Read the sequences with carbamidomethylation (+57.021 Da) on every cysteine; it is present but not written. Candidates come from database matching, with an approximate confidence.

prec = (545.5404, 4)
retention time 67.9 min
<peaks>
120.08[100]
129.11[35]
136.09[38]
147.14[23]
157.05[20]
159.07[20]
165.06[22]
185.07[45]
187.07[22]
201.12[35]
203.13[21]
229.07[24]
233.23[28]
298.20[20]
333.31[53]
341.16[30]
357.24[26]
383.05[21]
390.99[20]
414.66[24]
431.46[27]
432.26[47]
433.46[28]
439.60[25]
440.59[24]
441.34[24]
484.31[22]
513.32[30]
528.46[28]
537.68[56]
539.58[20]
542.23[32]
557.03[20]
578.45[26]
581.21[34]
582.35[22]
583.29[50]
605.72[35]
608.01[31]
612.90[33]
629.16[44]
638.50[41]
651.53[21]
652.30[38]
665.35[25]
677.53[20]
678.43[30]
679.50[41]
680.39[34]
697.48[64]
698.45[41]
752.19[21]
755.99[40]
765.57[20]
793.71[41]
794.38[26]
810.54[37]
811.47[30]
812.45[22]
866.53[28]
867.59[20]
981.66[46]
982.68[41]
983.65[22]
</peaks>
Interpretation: DLKPENILFQDTSPHSPIK
Confidence: confident
Mods: none
Molecular formula: C98H155N25O31
Calculated monoisotopic mass: 2178.1321 Da
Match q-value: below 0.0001
Taxon: Toxoplasma gondii
Observed mass: 2178.132 Da
Order taken from the database: D1-L2, K3-E5, F9-Q10, H15-I18
Identified fragments:
<peaks>
120.08[100] imm. F
129.11[35] y1-H2O
136.09[38] ?
147.14[23] y1
157.05[20] ?
159.07[20] ?
165.06[22] ?
185.07[45] ?
187.07[22] ?
201.12[35] a2
203.13[21] ?
229.07[24] b2
233.23[28] ?
298.20[20] ?
333.31[53] ?
341.16[30] ?
357.24[26] y3 or b3
383.05[21] ?
390.99[20] ?
414.66[24] ?
431.46[27] ?
432.26[47] ?
433.46[28] ?
439.60[25] ?
440.59[24] ?
441.34[24] ?
484.31[22] ?
513.32[30] ?
528.46[28] ?
537.68[56] ?
539.58[20] ?
542.23[32] ?
557.03[20] ?
578.45[26] ?
581.21[34] y5
582.35[22] ?
583.29[50] b5
605.72[35] ?
608.01[31] ?
612.90[33] ?
629.16[44] y11²⁺
638.50[41] ?
651.53[21] ?
652.30[38] ?
665.35[25] ?
677.53[20] ?
678.43[30] y6
679.50[41] ?
680.39[34] ?
697.48[64] b6
698.45[41] ?
752.19[21] ?
755.99[40] ?
765.57[20] y7
793.71[41] ?
794.38[26] ?
810.54[37] b7
811.47[30] ?
812.45[22] ?
866.53[28] y8
867.59[20] y8+i
981.66[46] y9
982.68[41] ?
983.65[22] ?
</peaks>

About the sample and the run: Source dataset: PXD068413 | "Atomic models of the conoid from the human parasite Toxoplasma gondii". The biological source of the sample is Toxoplasma gondii. Protease used: trypsin. Data were collected on Orbitrap Eclipse. The fragment scans are low resolution (about ±0.5 m/z).